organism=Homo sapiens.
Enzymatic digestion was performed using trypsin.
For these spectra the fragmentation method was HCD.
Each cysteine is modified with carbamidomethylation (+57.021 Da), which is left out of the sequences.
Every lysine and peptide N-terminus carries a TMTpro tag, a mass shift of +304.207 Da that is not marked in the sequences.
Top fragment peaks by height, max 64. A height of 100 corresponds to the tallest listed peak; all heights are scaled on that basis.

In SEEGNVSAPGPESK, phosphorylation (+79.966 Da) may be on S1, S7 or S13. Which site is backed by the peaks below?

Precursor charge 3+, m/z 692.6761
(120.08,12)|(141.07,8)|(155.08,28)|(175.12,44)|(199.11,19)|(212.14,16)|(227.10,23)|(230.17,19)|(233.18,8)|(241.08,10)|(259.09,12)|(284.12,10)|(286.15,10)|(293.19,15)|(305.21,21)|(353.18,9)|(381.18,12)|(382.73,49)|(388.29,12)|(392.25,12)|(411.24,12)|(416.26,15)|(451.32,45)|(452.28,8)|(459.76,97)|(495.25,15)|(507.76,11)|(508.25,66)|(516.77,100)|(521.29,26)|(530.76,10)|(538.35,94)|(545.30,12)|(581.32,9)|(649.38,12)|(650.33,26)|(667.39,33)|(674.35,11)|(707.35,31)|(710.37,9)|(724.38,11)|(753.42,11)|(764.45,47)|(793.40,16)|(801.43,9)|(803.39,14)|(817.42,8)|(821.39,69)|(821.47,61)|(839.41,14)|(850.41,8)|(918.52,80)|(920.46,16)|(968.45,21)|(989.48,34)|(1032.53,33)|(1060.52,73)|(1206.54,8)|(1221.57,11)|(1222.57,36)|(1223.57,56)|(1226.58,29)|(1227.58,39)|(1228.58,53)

SEEGNVS[+79.9663]APGPESK, modified at S7. For b2 at 521.29, b4 at 707.35 and b5 at 821.39, S7 gives a match and placement on S1 gives none. The observation of y6^2 at 459.76, y2 at 538.35 and y6 at 918.52 is consistent with S7 and inconsistent with S13.

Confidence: 0.99
Matched peaks: 459.76 (y6^2), 538.35 (y2), 918.52 (y6), 1060.52 (b8-98), 821.39 (b5), 821.47 (y5), 382.73 (y4^2), 764.45 (y4), 451.32 (y1), 989.48 (b7-98), 667.39 (y3), 707.35 (b4), 155.08 (PG internal), 521.29 (b2), 650.33 (b3), 227.10 (PE internal), 305.21 (intact tag), 199.11 (PE-28 internal), 793.40 (a5), 920.46 (b6), 803.39 (b5-18), 649.38 (y3-18), 259.09 (EE internal), 381.18 (PGPE internal), 411.24 (y5^2), 392.25 (b1), 241.08 (EE-18 internal), 284.12 (GPE internal)
Likely interfering peptide: FEEEELQR, charge 2, m/z 692.36; its peaks: 175.12 (y1), 416.26 (y3), 545.30 (y4), 581.32 (b2), 674.35 (y5), 710.37 (b3), 839.41 (b4), 968.45 (b5)